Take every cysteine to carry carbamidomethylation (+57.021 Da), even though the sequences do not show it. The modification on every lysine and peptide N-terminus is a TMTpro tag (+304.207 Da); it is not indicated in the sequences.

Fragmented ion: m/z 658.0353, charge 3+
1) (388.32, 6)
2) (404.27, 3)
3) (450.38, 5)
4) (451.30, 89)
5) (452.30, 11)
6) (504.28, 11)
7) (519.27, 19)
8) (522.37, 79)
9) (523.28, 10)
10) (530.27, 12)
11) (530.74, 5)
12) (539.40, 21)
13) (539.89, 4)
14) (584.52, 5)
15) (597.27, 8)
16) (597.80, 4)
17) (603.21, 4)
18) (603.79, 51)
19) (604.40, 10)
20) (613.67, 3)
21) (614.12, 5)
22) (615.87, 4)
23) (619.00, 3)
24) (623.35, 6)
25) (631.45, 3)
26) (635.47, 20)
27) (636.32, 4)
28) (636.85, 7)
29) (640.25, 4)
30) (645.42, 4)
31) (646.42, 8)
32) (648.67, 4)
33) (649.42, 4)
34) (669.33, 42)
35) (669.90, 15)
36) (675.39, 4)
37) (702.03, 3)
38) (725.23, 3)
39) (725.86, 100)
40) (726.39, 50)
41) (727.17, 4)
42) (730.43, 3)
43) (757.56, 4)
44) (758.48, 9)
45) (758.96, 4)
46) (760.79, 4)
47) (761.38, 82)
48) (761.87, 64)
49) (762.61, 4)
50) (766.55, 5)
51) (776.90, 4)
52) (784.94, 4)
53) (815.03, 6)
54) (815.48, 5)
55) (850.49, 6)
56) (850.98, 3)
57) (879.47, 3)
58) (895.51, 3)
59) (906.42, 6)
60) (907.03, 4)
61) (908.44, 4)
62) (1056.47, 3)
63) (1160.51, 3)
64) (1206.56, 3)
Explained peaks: y1 +K (451.30), y2 +A (522.37), y3 +L (635.47), y4 +M (766.55), y5 +E (895.51), y9^2 (649.42), y12^2 +TAV (784.94), b1 +V (404.27), b4 +TAV (675.39), b8^2 (539.40), b9 +E (1206.56), b9^2 (603.79), b10^2 +M (669.33), b11^2 +L (725.86), b12^2 +A (761.38), b8-H2O^2 (530.27), y1 isotope (452.30), y2 isotope (523.28), y3 isotope (636.32)
Best candidate: VTAVDESAEMLAK
Est. probability: 0.99
Formula: C73[13C]14H148N16[15N]4O28S
Error: -0.2 ppm
Explained intensity: 61%
Taxon: Streptomyces formicae
Residues whose order the peaks leave open: T2-V4, D5-A8

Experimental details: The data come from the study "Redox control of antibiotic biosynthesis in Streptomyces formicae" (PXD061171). Taxonomy: Streptomyces formicae. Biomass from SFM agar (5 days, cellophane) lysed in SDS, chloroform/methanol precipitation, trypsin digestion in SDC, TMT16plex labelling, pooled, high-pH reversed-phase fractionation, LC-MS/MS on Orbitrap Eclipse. Experimental condition: material: whole-cell biomass; medium: SFM agar; time: 5 days growth. Proteins were proteolysed with trypsin. For these measurements the instrument was Orbitrap Eclipse and fragmentation was done by CID. Low-resolution MS/MS; allow 0.5 m/z on fragment masses.